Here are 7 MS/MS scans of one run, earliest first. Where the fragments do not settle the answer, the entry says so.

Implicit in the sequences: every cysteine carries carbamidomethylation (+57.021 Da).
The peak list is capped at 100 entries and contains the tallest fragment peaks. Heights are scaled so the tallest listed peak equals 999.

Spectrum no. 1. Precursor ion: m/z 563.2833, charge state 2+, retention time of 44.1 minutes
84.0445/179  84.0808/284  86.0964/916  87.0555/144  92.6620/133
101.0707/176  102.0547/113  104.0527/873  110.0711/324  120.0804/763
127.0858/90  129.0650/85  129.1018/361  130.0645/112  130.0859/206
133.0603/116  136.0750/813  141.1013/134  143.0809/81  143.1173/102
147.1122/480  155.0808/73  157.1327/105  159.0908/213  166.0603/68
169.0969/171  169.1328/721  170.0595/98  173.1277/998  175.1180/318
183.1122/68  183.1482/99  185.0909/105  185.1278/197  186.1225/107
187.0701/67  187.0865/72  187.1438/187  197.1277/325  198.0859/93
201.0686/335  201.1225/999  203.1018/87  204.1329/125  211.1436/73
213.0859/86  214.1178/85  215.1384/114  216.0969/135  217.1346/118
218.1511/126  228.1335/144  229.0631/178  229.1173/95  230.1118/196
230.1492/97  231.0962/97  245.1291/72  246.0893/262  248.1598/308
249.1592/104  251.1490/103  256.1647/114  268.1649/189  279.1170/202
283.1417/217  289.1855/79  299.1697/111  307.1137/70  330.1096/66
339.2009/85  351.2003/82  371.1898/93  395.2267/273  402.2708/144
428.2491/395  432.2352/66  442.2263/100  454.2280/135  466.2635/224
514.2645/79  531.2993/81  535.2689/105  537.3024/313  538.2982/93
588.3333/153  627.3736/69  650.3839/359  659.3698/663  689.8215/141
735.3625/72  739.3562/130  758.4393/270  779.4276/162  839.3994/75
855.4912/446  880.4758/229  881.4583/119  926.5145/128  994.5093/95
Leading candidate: MNTELAAFTK
Match confidence: 99%
Elemental formula: C49H80N12O16S; Precursor mass error: -1.4 ppm; Bonds covered: 9 of 9; Order not fixed by the main ion series: none
Fragment assignments:
84.0445: imm. E-H2O
84.0808: imm. K-NH3
86.0964: imm. L/I
87.0555: imm. N
102.0547: imm. E
104.0527: imm. M
120.0804: imm. F
129.1018: y1-H2O
130.0859: y1-NH3
147.1122: y1
229.0631: b2-NH3
230.1492: y2-H2O
246.0893: b2
248.1598: y2
256.1647: int LAA
330.1096: b3-NH3
395.2267: y3
466.2635: y4
537.3024: y5
650.3839: y6
779.4276: y7
880.4758: y8
994.5093: y9

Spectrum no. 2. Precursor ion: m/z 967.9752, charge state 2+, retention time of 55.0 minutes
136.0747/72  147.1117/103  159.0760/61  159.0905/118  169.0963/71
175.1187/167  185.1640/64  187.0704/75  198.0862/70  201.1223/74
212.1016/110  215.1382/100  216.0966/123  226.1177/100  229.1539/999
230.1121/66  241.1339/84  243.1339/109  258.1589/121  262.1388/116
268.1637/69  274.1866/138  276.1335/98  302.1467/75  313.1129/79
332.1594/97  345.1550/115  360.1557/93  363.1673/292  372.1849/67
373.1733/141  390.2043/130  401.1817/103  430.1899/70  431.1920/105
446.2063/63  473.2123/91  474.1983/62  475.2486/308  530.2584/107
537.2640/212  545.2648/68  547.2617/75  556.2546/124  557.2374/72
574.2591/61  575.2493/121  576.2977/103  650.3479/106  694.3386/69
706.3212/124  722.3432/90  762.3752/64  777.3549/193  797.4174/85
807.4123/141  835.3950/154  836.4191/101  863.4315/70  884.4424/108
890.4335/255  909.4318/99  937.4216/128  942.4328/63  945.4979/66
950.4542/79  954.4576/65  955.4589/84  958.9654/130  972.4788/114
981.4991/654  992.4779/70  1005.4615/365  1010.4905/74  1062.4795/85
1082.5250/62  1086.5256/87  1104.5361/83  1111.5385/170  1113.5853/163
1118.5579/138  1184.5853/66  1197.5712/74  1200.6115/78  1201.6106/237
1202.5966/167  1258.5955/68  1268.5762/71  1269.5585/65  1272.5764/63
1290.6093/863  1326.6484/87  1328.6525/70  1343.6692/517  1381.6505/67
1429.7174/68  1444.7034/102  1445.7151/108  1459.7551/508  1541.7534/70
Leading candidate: QSFQTPQHPSFLFQDK
Match confidence: 99%
Elemental formula: C89H127N23O26; Precursor mass error: +1.9 ppm; Bonds covered: 12 of 15; Order not fixed by the main ion series: Q1-S2, P6-Q7, F13-Q14
Fragment assignments:
147.1117: y1
198.0862: b2-H2O
216.0966: b2
262.1388: y2
332.1594: int PSF
345.1550: b3-H2O
363.1673: b3
372.1849: y3-H2O
373.1733: y3-NH3
473.2123: b4-H2O
474.1983: b4-NH3
537.2640: y4
547.2617: int PQHPS
574.2591: b5-H2O
575.2493: b5-NH3
650.3479: y5
797.4174: y6
884.4424: y7
937.4216: b8-NH3
958.9654: precursor-H2O 2+
981.4991: y8
1118.5579: y9
1268.5762: b11-NH3
1326.6484: y11-NH3
1343.6692: y11
1381.6505: b12-NH3
1444.7034: y12
1445.7151: y12 13C

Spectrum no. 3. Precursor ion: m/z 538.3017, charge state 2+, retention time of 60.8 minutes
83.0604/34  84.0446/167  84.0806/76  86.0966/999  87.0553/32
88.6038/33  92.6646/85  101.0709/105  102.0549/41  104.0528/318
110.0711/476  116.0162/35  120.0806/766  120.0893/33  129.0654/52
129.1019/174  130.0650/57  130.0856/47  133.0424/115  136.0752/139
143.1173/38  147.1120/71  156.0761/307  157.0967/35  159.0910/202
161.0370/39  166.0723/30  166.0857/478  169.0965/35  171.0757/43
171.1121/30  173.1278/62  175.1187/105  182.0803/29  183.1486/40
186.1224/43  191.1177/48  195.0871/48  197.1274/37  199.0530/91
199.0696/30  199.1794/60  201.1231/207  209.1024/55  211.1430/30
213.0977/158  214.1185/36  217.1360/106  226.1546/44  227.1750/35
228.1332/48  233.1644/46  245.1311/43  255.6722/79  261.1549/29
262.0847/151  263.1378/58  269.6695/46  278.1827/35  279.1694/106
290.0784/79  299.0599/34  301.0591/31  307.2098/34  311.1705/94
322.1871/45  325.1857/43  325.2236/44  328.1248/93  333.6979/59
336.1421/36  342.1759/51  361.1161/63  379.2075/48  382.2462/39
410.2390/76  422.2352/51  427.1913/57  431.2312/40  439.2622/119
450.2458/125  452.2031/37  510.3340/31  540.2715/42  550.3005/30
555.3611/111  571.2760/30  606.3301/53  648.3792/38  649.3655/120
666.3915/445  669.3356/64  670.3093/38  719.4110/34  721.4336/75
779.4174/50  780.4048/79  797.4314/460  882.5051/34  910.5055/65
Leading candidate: KPVNVQMLF
Match confidence: 99%
Elemental formula: C50H82N12O12S; Precursor mass error: -0.7 ppm; Bonds covered: 7 of 8; Order not fixed by the main ion series: K1-P2
Fragment assignments:
84.0446: imm. Q-NH3
84.0806: imm. K-NH3
86.0966: imm. L/I
87.0553: imm. N
101.0709: imm. Q
104.0528: imm. M
120.0806: imm. F
166.0857: y1
186.1224: int VN-CO
197.1274: int PV
214.1185: int VN
217.1360: int ML-CO
226.1546: b2
228.1332: int VQ
245.1311: int ML
261.1549: b5-NH3 2+
269.6695: b5 2+
279.1694: y2
307.2098: b3-H2O
311.1705: int PVN
325.1857: b6-NH3 2+
325.2236: b3
333.6979: b6 2+
342.1759: int NVQ
410.2390: int PVNV
422.2352: b4-NH3
439.2622: b4
648.3792: b6-H2O
649.3655: b6-NH3
666.3915: b6
669.3356: int PVNVQM
779.4174: b7-H2O
780.4048: b7-NH3
797.4314: b7
910.5055: b8

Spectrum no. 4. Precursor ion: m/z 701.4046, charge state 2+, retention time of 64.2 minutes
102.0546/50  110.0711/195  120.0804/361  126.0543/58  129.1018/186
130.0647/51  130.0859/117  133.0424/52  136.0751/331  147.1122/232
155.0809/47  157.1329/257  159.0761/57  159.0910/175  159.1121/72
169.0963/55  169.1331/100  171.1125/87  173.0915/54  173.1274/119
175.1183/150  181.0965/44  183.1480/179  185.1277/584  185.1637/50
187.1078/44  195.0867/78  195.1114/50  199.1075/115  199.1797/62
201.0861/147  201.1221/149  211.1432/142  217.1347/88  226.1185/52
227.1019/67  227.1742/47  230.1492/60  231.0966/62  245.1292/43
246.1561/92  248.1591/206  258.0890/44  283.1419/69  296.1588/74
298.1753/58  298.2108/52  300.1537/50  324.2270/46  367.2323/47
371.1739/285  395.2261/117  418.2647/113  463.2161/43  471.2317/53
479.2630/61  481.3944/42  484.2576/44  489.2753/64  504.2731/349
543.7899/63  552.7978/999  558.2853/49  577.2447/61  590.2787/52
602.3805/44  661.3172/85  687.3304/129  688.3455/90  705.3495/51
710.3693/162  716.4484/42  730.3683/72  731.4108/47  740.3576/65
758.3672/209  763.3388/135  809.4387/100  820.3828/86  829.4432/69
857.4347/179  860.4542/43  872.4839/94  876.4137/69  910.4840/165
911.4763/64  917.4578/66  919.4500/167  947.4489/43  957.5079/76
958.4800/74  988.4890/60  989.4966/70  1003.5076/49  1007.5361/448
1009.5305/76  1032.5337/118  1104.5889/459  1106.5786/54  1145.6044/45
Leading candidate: LALPPTVYEAVTK
Match confidence: 99%
Elemental formula: C66H108N14O19; Precursor mass error: +2.2 ppm; Bonds covered: 9 of 12; Order not fixed by the main ion series: L1-A2, Y8-E9, A10-V11
Fragment assignments:
102.0546: imm. E
129.1018: y1-H2O
130.0859: y1-NH3
136.0751: imm. Y
147.1122: y1
157.1329: a2
185.1277: b2
230.1492: y2-H2O
248.1591: y2
296.1588: int PPT
298.1753: int PTV
298.2108: b3
300.1537: int EAV
395.2261: int PPTV
418.2647: y4
463.2161: int VYEA
504.2731: y9 2+
543.7899: y10-H2O 2+
552.7978: y10 2+
590.2787: int PTVYE
661.3172: int PTVYEA
687.3304: int PPTVYE
710.3693: y6
809.4387: y7
910.4840: y8
1007.5361: y9
1104.5889: y10

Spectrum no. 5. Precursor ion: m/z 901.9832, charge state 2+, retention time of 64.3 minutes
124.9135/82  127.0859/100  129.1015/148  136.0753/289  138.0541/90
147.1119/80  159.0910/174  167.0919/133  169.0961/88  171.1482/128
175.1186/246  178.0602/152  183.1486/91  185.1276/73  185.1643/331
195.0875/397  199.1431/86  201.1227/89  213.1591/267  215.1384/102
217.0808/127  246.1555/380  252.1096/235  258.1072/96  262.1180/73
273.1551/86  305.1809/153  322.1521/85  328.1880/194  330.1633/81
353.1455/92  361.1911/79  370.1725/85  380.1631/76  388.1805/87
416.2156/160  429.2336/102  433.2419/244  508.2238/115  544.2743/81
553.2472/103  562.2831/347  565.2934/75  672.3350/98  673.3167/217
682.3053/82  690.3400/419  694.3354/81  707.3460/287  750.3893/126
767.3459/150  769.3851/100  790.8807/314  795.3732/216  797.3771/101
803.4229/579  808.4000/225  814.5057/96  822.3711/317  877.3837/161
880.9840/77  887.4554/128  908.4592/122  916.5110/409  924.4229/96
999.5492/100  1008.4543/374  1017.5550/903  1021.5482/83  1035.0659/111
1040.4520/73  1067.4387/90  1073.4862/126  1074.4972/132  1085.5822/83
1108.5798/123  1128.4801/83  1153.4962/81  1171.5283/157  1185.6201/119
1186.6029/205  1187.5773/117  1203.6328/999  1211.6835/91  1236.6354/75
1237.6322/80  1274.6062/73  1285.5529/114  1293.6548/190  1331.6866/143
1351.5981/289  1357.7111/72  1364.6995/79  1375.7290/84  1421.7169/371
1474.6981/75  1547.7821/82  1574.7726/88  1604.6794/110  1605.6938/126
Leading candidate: unknown

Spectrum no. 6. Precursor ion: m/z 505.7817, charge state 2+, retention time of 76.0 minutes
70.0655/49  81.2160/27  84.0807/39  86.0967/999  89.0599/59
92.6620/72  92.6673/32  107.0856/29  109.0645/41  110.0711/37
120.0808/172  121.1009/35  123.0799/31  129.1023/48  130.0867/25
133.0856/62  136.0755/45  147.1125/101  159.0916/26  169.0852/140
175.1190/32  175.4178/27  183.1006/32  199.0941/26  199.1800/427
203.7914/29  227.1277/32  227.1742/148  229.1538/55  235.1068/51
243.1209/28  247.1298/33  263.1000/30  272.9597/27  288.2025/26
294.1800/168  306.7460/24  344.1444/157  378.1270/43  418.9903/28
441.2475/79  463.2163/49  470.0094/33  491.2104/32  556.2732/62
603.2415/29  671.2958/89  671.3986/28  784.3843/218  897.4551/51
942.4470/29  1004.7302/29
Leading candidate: LLLDDFFK
Match confidence: 99%
Elemental formula: C50H75N9O13; Precursor mass error: +0.4 ppm; Bonds covered: 6 of 7; Order not fixed by the main ion series: none
Fragment assignments:
84.0807: imm. K-NH3
86.0967: imm. L/I
120.0808: imm. F
129.1023: y1-H2O
130.0867: y1-NH3
147.1125: y1
199.1800: a2
227.1742: b2
235.1068: int DF-CO
263.1000: int DF
294.1800: y2
344.1444: int LDD
378.1270: int DDF
441.2475: y3
491.2104: int LDDF
556.2732: y4
671.2958: y5
784.3843: y6

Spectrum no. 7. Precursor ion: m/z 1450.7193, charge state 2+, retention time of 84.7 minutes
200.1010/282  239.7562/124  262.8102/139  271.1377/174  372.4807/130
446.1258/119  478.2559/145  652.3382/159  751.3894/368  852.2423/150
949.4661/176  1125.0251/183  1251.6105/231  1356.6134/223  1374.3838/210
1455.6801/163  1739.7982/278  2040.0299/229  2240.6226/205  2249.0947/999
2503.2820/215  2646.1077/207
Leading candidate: AQAQPGVPLGELGQ(deam)VVECSLDFGLVCR
Match confidence: 40%
Alternatives: anything else 60%
Fragment assignments:
200.1010: b2
271.1377: b3
652.3382: b7
751.3894: y6
1125.0251: y20 2+
1251.6105: y23 2+
1739.7982: y15
2249.0947: y20

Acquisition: Organism: Homo sapiens. Salivary proteins methanol/chloroform precipitated, FASP trypsin digestion, C18 desalting; nanoLC C18 (60 min 6-40% acetonitrile gradient) on Q Exactive Orbitrap, top-10 data-dependent acquisition, positive mode. Recorded for this sample: material: saliva. For digestion, trypsin was used. MS instrument: Q Exactive | fragmentation: HCD.